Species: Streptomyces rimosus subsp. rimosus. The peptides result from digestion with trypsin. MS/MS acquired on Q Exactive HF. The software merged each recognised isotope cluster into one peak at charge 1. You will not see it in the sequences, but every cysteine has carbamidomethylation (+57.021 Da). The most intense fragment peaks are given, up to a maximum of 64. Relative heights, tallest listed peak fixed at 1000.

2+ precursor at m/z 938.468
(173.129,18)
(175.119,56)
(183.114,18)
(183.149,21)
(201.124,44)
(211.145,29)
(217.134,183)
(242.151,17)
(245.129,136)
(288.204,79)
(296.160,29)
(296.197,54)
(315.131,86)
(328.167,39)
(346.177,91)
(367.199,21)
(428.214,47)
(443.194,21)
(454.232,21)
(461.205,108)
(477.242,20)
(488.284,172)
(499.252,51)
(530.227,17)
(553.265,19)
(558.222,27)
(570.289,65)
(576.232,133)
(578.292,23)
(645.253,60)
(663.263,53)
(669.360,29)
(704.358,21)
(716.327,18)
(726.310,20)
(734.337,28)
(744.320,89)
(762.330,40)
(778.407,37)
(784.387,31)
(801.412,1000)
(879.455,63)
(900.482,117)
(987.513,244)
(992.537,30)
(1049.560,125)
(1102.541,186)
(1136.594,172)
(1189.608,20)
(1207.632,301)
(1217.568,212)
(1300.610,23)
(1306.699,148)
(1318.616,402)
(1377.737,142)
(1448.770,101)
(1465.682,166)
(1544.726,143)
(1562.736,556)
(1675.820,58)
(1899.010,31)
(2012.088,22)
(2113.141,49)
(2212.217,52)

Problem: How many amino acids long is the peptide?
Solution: Length: 17 residues.

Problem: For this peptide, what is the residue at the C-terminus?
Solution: Arginine, R.

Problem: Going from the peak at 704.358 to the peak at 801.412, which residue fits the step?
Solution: Spacing 97.054 -> proline (P), residue mass 97.053.

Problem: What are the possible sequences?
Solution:
1. LSLPFTDDSVPTDAELR: 0.99

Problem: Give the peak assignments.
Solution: a2 at 173.129; y1 at 175.119; b2-H2O at 183.114; internal LP-CO at 183.149; b2 at 201.124; internal LP at 211.145; internal PF-CO at 217.134; internal PF at 245.129; y2 at 288.204; b3-H2O at 296.197; internal PFT-H2O at 328.167; internal PFT at 346.177; internal PFTD at 461.205; y4 at 488.284; internal PFTDD at 576.232; internal PFTDDS at 663.263; y6 at 704.358; y7-NH3 at 784.387; y7 at 801.412; y8 at 900.482; y9 at 987.513; y10 at 1102.541; y11 at 1217.568; y12-H2O at 1300.610; y12 at 1318.616; y13 at 1465.682; y14-H2O at 1544.726; y14 at 1562.736; y15 at 1675.820

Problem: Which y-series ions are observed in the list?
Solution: y1, y2, y4, y6, y7, y8, y9, y10, y11, y12, y13, y14 and y15.

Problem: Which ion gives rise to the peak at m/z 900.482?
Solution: The signal at m/z 900.482 is annotated y8: the last 8 residues (VPTDAELR), charge 1+.

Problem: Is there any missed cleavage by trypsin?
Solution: No missed sites.

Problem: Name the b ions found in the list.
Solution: b2.